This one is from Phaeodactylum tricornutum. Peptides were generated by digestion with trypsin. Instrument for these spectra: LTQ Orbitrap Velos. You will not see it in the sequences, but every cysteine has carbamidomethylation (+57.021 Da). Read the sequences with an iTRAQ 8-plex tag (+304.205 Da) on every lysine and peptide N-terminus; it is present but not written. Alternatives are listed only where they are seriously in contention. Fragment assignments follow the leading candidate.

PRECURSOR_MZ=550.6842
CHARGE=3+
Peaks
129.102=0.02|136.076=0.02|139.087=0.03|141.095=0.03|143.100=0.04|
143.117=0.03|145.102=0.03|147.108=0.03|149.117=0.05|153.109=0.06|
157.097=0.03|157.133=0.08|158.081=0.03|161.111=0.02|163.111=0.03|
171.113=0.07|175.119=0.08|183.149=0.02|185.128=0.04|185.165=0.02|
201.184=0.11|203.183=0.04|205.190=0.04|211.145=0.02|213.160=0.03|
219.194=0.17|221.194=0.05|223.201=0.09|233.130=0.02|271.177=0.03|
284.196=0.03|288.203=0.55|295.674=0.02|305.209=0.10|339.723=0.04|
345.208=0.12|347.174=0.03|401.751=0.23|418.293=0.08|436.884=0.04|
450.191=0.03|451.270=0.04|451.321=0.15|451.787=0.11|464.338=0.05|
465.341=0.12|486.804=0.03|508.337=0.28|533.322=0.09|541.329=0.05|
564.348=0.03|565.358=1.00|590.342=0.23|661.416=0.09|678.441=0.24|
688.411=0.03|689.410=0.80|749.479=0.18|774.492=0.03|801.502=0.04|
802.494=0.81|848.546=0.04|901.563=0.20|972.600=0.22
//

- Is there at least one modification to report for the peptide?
  None.

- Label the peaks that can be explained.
  - 129.102: int GV-CO
- 143.117: int VA-CO
- 157.097: int GV
- 157.133: int AL-CO
- 171.113: int VA
- 185.128: int AL
- 185.165: int VI-CO
- 213.160: int VI
- 284.196: int IVA
- 305.209: intact tag
- 339.723: y4++
- 418.293: b1
- 508.337: y2
- 533.322: b2
- 565.358: y3
- 590.342: b3
- 661.416: y4-NH3
- 678.441: y4
- 689.410: b4
- 749.479: y5
- 802.494: b5
- 848.546: y6
- 901.563: b6
- 972.600: b7

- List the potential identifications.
  #1 IDGVIVALGGK, very strong

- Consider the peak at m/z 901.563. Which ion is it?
  m/z 901.563: b6, the first 6 residues (IDGVIV), charge 1+.

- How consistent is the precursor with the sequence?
  The mass error is -1.8 ppm, as the calculated m/z is 550.6852.

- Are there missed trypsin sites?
  No, none.